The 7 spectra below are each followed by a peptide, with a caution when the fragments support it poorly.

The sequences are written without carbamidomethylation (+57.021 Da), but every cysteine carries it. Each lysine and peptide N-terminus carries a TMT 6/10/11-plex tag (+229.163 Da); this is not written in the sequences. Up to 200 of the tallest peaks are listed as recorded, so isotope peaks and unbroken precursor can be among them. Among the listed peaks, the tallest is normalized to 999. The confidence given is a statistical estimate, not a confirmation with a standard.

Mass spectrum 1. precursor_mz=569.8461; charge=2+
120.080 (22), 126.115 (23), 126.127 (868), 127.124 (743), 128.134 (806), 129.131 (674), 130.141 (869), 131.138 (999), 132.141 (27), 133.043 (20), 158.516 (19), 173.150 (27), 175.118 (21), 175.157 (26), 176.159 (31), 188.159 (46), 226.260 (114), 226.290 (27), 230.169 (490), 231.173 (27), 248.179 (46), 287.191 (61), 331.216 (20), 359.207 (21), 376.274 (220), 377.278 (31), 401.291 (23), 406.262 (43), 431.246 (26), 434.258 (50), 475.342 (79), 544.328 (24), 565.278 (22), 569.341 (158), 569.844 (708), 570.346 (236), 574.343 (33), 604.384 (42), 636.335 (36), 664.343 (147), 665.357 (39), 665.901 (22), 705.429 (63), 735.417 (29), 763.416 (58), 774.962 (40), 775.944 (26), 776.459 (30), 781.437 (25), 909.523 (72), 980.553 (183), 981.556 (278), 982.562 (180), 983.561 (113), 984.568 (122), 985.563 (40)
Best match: no peptide assigned
Neutral mass: 1137.678 Da

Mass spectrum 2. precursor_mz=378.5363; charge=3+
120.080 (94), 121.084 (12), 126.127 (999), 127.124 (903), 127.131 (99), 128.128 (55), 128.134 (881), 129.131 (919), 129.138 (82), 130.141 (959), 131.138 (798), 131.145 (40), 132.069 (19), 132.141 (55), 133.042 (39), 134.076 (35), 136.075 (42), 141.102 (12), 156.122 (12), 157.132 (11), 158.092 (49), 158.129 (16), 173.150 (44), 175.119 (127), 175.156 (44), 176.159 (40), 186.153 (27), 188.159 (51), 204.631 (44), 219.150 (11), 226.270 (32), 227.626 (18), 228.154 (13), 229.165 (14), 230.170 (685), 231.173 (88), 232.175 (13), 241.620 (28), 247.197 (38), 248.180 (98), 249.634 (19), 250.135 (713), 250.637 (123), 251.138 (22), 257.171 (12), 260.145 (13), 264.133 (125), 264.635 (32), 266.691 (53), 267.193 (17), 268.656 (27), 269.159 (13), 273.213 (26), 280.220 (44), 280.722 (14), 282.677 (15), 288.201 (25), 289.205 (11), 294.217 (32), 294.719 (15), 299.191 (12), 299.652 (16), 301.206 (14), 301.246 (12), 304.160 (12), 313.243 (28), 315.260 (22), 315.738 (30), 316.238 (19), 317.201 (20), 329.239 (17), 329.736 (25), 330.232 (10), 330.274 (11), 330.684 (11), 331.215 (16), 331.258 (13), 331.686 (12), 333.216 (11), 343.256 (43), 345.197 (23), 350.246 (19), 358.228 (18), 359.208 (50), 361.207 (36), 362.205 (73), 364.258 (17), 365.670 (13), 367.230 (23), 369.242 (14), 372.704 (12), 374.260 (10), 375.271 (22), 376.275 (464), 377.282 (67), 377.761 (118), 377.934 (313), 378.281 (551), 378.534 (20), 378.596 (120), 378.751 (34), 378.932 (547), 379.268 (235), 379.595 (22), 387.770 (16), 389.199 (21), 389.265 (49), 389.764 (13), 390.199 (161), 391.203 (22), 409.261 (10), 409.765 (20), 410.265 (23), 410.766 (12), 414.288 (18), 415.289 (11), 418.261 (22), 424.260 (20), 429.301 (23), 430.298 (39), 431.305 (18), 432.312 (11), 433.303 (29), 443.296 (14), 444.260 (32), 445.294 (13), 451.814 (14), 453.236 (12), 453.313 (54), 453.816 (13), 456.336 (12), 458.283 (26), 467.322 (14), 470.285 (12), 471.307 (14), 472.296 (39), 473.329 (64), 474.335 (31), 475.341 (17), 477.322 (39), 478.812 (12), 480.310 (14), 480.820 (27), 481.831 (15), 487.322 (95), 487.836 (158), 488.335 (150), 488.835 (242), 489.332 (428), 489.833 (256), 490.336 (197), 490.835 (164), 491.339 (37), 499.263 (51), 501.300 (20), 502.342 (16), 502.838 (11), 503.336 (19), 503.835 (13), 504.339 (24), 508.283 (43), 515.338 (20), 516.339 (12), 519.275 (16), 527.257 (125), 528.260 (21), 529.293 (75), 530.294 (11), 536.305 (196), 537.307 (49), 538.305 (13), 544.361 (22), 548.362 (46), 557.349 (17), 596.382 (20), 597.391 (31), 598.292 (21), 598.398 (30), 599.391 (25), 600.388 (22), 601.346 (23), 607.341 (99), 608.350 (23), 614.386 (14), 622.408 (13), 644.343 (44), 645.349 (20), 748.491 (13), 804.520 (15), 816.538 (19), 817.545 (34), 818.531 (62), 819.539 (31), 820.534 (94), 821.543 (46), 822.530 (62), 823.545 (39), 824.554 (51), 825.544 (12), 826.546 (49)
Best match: none found
Neutral mass: 1132.587 Da

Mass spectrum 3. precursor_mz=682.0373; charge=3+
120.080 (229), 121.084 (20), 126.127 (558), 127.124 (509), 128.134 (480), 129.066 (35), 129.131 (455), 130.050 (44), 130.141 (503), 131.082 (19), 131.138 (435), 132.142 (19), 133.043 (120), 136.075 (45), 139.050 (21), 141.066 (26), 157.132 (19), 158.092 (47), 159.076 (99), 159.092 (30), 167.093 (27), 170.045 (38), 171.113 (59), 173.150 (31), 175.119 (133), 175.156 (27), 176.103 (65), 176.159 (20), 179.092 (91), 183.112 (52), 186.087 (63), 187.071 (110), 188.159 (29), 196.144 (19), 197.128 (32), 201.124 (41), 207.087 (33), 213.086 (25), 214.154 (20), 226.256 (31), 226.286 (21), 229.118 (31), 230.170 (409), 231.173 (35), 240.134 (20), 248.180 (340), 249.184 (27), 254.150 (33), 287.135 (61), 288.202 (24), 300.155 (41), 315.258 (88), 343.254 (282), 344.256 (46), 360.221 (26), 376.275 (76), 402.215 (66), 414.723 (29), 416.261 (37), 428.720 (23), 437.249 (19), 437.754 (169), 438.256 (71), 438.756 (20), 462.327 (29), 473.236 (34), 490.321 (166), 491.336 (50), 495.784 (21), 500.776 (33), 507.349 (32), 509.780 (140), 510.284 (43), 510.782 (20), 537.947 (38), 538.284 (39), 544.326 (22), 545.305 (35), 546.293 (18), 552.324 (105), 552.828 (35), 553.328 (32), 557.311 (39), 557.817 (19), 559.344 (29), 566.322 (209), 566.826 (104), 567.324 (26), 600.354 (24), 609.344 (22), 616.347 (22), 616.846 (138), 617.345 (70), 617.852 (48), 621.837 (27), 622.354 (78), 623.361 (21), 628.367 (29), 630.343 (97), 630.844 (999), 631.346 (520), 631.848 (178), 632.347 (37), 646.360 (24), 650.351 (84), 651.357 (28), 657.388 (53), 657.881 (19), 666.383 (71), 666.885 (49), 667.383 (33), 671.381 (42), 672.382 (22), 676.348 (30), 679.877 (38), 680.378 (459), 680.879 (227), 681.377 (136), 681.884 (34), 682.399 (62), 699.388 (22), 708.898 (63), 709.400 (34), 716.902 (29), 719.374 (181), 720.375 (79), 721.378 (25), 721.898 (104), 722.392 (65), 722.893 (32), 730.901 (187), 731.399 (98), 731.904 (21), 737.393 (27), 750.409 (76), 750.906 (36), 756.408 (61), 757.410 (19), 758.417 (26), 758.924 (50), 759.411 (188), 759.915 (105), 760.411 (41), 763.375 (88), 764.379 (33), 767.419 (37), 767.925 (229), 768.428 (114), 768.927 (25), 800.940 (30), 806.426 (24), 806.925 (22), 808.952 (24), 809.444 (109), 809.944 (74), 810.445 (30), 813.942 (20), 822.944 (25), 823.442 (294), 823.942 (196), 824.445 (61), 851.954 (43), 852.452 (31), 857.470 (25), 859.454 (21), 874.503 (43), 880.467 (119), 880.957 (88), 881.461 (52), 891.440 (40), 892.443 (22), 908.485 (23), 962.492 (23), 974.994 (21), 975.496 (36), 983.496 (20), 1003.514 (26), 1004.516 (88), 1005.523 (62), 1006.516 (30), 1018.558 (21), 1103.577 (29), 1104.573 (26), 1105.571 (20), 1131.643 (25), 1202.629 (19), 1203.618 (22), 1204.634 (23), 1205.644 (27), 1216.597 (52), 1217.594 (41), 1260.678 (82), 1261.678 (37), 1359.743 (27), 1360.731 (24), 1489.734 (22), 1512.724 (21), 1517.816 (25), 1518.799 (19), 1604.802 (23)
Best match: no reliable match
Neutral mass: 2043.090 Da

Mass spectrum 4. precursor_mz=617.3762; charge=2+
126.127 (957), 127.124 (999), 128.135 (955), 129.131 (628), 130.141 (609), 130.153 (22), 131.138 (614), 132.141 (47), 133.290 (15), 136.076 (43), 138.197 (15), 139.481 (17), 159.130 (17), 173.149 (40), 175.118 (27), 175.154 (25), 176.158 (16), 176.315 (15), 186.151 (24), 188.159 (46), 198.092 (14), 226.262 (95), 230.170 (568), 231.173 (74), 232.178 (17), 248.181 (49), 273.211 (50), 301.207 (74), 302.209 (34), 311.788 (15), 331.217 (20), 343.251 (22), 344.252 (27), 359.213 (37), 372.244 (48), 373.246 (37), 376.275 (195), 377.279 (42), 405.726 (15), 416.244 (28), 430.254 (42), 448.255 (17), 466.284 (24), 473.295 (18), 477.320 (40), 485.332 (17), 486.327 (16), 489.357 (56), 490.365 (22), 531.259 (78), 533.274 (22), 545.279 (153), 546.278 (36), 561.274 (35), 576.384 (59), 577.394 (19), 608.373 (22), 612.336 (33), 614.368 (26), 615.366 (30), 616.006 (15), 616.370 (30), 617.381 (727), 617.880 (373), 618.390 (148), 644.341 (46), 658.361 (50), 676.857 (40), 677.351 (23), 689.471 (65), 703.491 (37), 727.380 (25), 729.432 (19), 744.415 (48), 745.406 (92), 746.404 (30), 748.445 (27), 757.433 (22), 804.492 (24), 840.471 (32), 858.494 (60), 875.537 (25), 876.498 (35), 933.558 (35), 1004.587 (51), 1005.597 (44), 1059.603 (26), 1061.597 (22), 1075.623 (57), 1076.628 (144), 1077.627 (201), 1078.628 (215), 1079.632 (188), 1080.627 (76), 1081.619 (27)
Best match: EDALVTK
Match confidence: long shot, 30%
Alternatives: EGDLLTK [long shot, 20%]; none of these [toss-up, 50%]
Neutral mass: 1232.738 Da
Peak identities for the first candidate:
127.124	tag reporter
126.127	tag reporter
128.135	tag reporter
129.131	tag reporter
131.138	tag reporter
130.141	tag reporter
230.170	intact tag
376.275	y1+
545.279	b3+
231.173	intact tag isotope
689.471	y4+
576.384	y3+
658.361	b4+
372.244	y5-NH3++
132.141	tag reporter isotope
377.279	y1+ isotope
477.320	y2+
359.213	b1+
546.278	b3+ isotope
840.471	b6-H2O+
875.537	y6+
608.373	parent-H2O++
757.433	b5+
331.217	a1+
729.432	a5+
232.178	intact tag 2nd isotope

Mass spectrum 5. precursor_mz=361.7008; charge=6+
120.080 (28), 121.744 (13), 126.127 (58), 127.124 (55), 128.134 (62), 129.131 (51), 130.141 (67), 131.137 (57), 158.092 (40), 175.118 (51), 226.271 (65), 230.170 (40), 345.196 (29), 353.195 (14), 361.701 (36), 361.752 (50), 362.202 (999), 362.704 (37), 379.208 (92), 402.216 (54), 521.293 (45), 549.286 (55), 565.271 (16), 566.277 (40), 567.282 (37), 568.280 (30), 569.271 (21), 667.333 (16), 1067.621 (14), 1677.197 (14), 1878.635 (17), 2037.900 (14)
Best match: no confident match
Neutral mass: 2164.161 Da

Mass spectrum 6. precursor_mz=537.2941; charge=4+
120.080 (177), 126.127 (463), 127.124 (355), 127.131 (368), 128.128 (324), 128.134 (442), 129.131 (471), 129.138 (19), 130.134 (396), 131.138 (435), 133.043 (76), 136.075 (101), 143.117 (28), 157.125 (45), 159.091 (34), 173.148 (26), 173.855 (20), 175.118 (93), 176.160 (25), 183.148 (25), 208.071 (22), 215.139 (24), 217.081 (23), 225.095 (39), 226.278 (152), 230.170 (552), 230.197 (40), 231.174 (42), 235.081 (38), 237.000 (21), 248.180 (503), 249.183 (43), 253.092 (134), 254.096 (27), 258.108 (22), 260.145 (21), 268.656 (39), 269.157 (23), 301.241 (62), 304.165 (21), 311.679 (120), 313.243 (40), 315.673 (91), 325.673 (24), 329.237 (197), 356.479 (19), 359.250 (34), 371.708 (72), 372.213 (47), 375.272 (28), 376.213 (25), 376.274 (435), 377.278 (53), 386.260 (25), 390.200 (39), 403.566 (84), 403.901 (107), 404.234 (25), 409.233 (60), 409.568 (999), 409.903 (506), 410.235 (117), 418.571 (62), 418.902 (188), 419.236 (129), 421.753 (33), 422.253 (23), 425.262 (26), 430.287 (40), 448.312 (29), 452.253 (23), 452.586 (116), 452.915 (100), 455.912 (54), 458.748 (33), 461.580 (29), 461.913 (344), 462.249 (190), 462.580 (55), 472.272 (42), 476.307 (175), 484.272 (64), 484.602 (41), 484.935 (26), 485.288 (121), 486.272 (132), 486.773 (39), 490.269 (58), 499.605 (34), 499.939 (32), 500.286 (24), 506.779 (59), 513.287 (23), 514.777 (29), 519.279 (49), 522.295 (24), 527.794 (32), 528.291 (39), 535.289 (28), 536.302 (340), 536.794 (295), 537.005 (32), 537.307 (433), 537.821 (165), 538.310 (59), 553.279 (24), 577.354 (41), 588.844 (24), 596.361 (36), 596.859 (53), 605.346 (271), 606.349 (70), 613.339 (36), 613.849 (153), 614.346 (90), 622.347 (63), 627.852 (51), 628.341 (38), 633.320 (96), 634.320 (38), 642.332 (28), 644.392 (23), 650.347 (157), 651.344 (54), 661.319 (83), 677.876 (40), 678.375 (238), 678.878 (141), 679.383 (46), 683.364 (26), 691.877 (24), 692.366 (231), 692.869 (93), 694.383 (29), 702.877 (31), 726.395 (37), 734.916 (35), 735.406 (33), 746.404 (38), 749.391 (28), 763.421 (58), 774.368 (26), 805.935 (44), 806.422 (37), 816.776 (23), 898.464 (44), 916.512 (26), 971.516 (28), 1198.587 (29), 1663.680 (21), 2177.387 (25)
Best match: none found
Neutral mass: 2145.147 Da

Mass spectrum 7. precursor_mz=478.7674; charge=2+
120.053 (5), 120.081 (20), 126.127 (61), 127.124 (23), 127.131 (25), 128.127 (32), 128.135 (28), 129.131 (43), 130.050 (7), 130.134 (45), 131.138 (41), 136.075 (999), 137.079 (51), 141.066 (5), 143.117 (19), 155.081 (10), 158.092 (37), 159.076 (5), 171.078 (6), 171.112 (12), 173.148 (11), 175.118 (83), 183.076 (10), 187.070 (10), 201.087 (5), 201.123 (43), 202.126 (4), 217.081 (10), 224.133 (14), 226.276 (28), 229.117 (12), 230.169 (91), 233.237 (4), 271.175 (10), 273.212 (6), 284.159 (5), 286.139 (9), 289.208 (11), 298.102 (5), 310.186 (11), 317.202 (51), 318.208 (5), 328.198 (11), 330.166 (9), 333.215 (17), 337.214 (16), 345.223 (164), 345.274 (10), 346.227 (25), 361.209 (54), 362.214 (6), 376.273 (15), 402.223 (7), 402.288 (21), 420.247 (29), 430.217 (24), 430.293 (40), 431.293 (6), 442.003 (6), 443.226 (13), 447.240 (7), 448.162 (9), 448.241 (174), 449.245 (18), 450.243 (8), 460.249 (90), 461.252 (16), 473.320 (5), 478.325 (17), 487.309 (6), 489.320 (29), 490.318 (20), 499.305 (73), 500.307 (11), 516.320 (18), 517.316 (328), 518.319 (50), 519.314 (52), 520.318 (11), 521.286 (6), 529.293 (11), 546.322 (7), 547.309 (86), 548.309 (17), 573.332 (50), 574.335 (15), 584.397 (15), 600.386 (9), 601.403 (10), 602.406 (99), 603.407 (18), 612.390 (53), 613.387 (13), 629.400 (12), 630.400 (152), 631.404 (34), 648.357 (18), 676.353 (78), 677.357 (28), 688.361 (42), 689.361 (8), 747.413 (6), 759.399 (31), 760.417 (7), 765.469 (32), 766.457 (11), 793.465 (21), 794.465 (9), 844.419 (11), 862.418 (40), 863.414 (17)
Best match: no confident match
Neutral mass: 955.520 Da

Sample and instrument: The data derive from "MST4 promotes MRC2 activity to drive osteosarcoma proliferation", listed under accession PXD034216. Species: Homo sapiens. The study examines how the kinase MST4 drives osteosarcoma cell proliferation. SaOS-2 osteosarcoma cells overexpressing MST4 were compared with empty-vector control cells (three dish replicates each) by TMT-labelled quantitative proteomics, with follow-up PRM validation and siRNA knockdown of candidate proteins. enzyme=trypsin. Note that the data were acquired on Orbitrap Fusion with HCD fragmentation.